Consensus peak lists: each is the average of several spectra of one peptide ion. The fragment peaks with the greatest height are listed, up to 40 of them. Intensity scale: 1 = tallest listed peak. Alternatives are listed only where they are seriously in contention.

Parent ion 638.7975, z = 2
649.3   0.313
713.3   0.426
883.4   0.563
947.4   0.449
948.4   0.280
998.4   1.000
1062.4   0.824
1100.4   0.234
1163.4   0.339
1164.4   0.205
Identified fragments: y5 (713.3); y7 (947.4); y8 (1062.4); y9 (1163.4); y7 M+1 (948.4); y9 M+1 (1164.4)
Sequence: LTDSFM(ox)DLYR (90%)
Theoretical neutral mass: 1275.5805 Da
Matched intensity: 54%
Cleavages seen: 4 of 9

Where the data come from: Organism: Zea mays. Fragmented by HCD. Fragment masses are of low resolution, good to about 0.5 m/z.